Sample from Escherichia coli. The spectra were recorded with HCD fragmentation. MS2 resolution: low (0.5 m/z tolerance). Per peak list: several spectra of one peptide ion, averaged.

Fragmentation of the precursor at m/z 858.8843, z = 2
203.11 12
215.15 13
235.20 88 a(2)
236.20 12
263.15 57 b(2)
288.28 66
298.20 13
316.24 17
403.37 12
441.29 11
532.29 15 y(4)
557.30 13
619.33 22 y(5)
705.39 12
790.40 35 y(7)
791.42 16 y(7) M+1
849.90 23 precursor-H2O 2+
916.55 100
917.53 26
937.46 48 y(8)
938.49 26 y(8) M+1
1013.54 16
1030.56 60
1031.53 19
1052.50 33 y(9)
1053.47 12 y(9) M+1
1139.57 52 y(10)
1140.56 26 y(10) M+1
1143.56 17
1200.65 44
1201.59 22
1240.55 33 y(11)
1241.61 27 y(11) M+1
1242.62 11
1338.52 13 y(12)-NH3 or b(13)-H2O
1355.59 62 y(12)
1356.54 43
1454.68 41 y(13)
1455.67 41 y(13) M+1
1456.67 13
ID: YVVDTSDFGNSGNWR
Confidence in the match: 99%
Could also be: nothing close
Chemical formula: C75H105N21O26
Calculated mass: 1715.7540 Da
Bond coverage: 9 of 14
Protein match: Protein YdgH (ydgH, P76177)
Organism: Escherichia coli
Stretches of unproven order: Y1-V2, G9-N10, G12-R15